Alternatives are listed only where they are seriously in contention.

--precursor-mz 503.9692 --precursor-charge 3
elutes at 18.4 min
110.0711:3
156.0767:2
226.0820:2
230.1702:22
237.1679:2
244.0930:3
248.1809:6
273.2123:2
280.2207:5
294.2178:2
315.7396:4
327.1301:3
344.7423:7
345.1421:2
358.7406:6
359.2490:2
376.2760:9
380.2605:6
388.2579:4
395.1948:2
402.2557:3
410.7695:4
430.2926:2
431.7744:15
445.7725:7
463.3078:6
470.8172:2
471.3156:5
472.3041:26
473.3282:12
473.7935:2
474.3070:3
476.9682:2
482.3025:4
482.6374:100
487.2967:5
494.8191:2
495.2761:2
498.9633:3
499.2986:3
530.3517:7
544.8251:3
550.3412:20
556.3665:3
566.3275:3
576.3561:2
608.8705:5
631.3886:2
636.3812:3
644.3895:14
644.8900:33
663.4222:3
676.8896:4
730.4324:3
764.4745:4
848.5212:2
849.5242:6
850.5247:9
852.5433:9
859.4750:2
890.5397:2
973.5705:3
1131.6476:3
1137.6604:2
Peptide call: (tmt)-K(tmt)ESSM(ox)PK(tmt)
Posterior probability: 90%
Intensity explained: 40%
Bond coverage: 6 of 6
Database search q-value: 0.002
Protein: Apoptotic chromatin condensation inducer in the nucleus (Acin1, Q9JIX8)
Location: 812-818
Precursor neutral mass: 1508.886 Da
Order not shown by the fragments: none
Peak identities:
110.0711:3 "none"
156.0767:2 "none"
226.0820:2 "none"
230.1702:22 "cleaved tag"
237.1679:2 "y2^2"
244.0930:3 "none"
248.1809:6 "none"
273.2123:2 "none"
280.2207:5 "none"
294.2178:2 "b1^2"
315.7396:4 "none"
327.1301:3 "none"
344.7423:7 "none"
345.1421:2 "none"
358.7406:6 "b2^2"
359.2490:2 "y1-17"
376.2760:9 "y1"
380.2605:6 "none"
388.2579:4 "none"
395.1948:2 "none"
402.2557:3 "b3^2"
410.7695:4 "none"
430.2926:2 "none"
431.7744:15 "none"
445.7725:7 "b4^2"
463.3078:6 "none"
470.8172:2 "none"
471.3156:5 "none"
472.3041:26 "none"
473.3282:12 "y2"
473.7935:2 "none"
474.3070:3 "none"
476.9682:2 "none"
482.3025:4 "none"
482.6374:100 "p-64^3"
487.2967:5 "none"
494.8191:2 "none"
495.2761:2 "none"
498.9633:3 "none"
499.2986:3 "none"
530.3517:7 "none"
544.8251:3 "none"
550.3412:20 "none"
556.3665:3 "y3-64"
566.3275:3 "none"
576.3561:2 "none"
608.8705:5 "none"
631.3886:2 "none"
636.3812:3 "none"
644.3895:14 "none"
644.8900:33 "none"
663.4222:3 "none"
676.8896:4 "none"
730.4324:3 "y5-64"
764.4745:4 "none"
848.5212:2 "none"
849.5242:6 "none"
850.5247:9 "none"
852.5433:9 "none"
859.4750:2 "y6-64"
890.5397:2 "b4"
973.5705:3 "b5-64"
1131.6476:3 "none"
1137.6604:2 "none"

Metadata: Species in the dataset: Homo sapiens and Mus musculus. Recorded for this sample: method: TMT isobaric labelling, high pH reversed-phase fractionation, nanoLC-MS/MS DDA; fraction: fraction 3. The proteins underwent trypsin digestion. Fragmentation mode: HCD.